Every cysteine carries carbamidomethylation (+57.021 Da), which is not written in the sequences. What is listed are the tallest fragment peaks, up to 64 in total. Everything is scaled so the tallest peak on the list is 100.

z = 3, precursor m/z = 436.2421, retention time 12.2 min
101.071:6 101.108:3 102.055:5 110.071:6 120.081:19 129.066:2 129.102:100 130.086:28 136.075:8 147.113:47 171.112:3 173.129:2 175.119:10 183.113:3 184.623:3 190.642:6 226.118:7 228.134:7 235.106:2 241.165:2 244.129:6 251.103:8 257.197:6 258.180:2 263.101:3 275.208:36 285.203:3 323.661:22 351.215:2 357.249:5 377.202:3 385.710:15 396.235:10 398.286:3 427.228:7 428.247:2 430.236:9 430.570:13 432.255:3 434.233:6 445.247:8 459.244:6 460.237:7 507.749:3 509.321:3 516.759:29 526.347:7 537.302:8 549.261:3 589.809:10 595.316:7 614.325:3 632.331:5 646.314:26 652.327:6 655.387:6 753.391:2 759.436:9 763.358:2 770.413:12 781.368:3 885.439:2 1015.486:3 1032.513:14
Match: AILGNSVDFKDK (prob. 65%)
Fragment assignments:
immonium K	101.108
immonium F	120.081
y1-H2O	129.102
y1-NH3	130.086
y1	147.113
y2-H2O	244.129
parent-H2O+++	430.236
parent-NH3+++	430.570
y4	537.302
y5	652.327
b7	655.387
b8-NH3	753.391
b8	770.413

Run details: Organism: Nasonia vitripennis. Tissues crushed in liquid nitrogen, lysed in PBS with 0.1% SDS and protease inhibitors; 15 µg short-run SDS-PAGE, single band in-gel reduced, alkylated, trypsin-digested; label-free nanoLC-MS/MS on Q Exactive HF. Peptides were produced with trypsin as the protease. The experiment used Q Exactive HF as its mass spectrometer.